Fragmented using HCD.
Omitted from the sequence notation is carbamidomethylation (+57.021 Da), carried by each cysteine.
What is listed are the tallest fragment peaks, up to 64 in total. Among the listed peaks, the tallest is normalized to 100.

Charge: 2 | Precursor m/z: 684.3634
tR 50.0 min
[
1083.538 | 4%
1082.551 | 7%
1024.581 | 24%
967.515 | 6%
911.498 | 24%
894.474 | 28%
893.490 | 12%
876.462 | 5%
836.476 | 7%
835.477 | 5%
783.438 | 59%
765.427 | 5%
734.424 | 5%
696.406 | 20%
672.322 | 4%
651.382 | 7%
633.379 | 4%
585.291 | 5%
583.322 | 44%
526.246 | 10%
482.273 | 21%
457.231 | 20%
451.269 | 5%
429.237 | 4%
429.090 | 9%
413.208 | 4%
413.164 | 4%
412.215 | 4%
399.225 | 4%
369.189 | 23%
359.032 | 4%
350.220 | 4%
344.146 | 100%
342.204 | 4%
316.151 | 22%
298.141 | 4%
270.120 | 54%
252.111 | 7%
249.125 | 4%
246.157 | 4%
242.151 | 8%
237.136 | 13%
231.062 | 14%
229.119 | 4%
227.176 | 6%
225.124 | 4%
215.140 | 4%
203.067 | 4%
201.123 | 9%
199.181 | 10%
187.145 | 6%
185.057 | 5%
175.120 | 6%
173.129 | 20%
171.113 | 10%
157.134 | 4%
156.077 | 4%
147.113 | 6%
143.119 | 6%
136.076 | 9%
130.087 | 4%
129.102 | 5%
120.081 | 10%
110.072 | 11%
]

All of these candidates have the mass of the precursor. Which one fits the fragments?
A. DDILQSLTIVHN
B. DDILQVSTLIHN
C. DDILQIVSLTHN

Candidate A, DDILQSLTIVHN. Matches (b and y ions) = 13 for A, 8 for B and 8 for C.

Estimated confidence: 99%
Assigned peaks:
344.146	b3
783.438	y7
270.120	y2
583.322	y5
894.474	y8-17
911.498	y8
1024.581	y9
369.189	y3
316.151	a3
482.273	y4
457.231	b4
173.129	int SL-28
696.406	y6
231.062	b2
237.136	int VH
893.490	y8-18
110.072	immonium H
199.181	int IL-28
201.123	int SL
242.151	int LQ
252.111	y2-18
187.145	int LT-28
227.176	int IL
451.269	int TIVH
585.291	b5
765.427	y7-18
215.140	int LT
350.220	int IVH
229.119	int DI
203.067	a2
672.322	b6
429.237	a4
342.204	int DIL
Probably mixed in: VALDMTTLTIMR [z=2] - b2 171.113, y1 175.120, b4 399.225, y5 633.379, y6 734.424, y7 835.477